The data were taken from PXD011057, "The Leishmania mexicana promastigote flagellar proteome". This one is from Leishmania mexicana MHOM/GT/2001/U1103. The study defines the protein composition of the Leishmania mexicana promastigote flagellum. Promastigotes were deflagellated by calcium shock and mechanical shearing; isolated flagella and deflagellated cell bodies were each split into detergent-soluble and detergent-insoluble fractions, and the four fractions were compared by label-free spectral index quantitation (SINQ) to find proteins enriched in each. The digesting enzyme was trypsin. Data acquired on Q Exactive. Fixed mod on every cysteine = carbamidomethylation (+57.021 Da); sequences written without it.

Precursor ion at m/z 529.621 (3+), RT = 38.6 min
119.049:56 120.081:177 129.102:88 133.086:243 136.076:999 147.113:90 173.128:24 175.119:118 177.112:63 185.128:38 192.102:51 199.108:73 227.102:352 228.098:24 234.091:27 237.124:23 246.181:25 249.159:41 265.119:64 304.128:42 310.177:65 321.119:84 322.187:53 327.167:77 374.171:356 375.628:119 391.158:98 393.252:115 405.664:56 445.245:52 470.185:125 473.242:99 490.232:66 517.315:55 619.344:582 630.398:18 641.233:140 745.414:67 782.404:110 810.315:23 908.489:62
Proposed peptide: YTGSVIALYPEFVK (prob. 90%)
Modified residues: none
Elemental formula: C77H115N15O21
Theoretical neutral mass: 1585.8392 Da
Share of listed intensity explained: 70%
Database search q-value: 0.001
Taxon: Leishmania mexicana
Precursor neutral mass: 1585.841 Da
Stretches of unproven order: Y1-T2, G3-L8, P10-E11
Peak identities: imm(F) 120.081 | y1-18 129.102 | imm(Y) 136.076 | y1 147.113 | internal IA 185.128 | internal PE-28 199.108 | internal PE 227.102 | a2 237.124 | y2 246.181 | b2 265.119 | b3-18 304.128 | y5^2 310.177 | internal PEF 374.171 | b4-18 391.158 | y3 393.252 | internal ALYP 445.245 | internal PEFV 473.242 | b5-18 490.232 | y5 619.344 | y6 782.404